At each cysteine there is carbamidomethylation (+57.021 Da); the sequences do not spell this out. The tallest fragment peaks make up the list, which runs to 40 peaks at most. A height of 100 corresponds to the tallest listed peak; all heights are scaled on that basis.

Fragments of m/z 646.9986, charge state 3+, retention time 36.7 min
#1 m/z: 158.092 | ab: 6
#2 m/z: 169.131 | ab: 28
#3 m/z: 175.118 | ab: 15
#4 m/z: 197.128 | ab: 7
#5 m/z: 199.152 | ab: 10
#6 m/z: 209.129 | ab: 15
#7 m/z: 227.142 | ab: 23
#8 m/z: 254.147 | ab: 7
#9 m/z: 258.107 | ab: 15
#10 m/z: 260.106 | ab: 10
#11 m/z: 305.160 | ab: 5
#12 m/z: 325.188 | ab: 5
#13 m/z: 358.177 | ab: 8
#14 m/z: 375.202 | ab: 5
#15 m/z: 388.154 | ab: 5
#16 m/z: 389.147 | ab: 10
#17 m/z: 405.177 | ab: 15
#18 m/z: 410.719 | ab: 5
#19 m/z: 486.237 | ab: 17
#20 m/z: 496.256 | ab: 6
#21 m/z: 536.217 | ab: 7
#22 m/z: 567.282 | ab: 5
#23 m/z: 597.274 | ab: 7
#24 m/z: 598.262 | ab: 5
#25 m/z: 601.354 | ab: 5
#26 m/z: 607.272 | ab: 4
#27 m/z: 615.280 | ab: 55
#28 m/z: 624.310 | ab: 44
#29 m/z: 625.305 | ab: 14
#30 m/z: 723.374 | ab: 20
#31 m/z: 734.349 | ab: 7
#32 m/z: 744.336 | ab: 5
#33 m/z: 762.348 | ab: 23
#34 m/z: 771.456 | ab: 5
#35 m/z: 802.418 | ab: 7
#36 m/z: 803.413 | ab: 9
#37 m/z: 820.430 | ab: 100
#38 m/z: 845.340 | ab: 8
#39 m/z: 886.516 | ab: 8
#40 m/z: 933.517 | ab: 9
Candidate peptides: {"(ac)-LAMQEFMILPVGASSFR": "high"}
Theoretical neutral mass: 1937.9743 Da | Bonds covered: 12 of 16 | Residues the ladder does not order: L1-A2, M7-I8, S14-F16
Interpreted peaks:
#1 m/z: 158.092 | ab: 6 | assignment: y(1)-17
#2 m/z: 169.131 | ab: 28 | assignment: ?
#3 m/z: 175.118 | ab: 15 | assignment: y(1)
#4 m/z: 197.128 | ab: 7 | assignment: int PV
#5 m/z: 199.152 | ab: 10 | assignment: ?
#6 m/z: 209.129 | ab: 15 | assignment: b(2)-18
#7 m/z: 227.142 | ab: 23 | assignment: b(2)
#8 m/z: 254.147 | ab: 7 | assignment: int PVG
#9 m/z: 258.107 | ab: 15 | assignment: int QE
#10 m/z: 260.106 | ab: 10 | assignment: int MQ
#11 m/z: 305.160 | ab: 5 | assignment: y(2)-17
#12 m/z: 325.188 | ab: 5 | assignment: int PVGA
#13 m/z: 358.177 | ab: 8 | assignment: b(3)
#14 m/z: 375.202 | ab: 5 | assignment: ?
#15 m/z: 388.154 | ab: 5 | assignment: ?
#16 m/z: 389.147 | ab: 10 | assignment: int MQE
#17 m/z: 405.177 | ab: 15 | assignment: int QEF
#18 m/z: 410.719 | ab: 5 | assignment: y(8)^2+
#19 m/z: 486.237 | ab: 17 | assignment: b(4)
#20 m/z: 496.256 | ab: 6 | assignment: y(4)
#21 m/z: 536.217 | ab: 7 | assignment: int MQEF
#22 m/z: 567.282 | ab: 5 | assignment: y(5)
#23 m/z: 597.274 | ab: 7 | assignment: b(5)-18
#24 m/z: 598.262 | ab: 5 | assignment: ?
#25 m/z: 601.354 | ab: 5 | assignment: ?
#26 m/z: 607.272 | ab: 4 | assignment: ?
#27 m/z: 615.280 | ab: 55 | assignment: b(5)
#28 m/z: 624.310 | ab: 44 | assignment: y(6)
#29 m/z: 625.305 | ab: 14 | assignment: ?
#30 m/z: 723.374 | ab: 20 | assignment: y(7)
#31 m/z: 734.349 | ab: 7 | assignment: a(6)
#32 m/z: 744.336 | ab: 5 | assignment: b(6)-18
#33 m/z: 762.348 | ab: 23 | assignment: b(6)
#34 m/z: 771.456 | ab: 5 | assignment: ?
#35 m/z: 802.418 | ab: 7 | assignment: y(8)-18
#36 m/z: 803.413 | ab: 9 | assignment: y(8)-17
#37 m/z: 820.430 | ab: 100 | assignment: y(8)
#38 m/z: 845.340 | ab: 8 | assignment: ?
#39 m/z: 886.516 | ab: 8 | assignment: ?
#40 m/z: 933.517 | ab: 9 | assignment: y(9)

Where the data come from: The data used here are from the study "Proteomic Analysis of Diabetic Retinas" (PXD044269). The sample material stems from Mus musculus. The study asks how diabetes changes the retinal proteome and O-glycoproteome in mice. Retinas from streptozotocin-induced diabetic and vehicle-treated control mice were taken 12 weeks after injection and analysed by global GeLC-MS/MS proteomics, with a separate O-glycan enriched workflow. Conditions of this sample: strain: C57BL/6J; material: retina; extract: global proteome (no glycan enrichment). Proteolytic enzyme: trypsin. The spectra were recorded on LTQ Orbitrap Velos.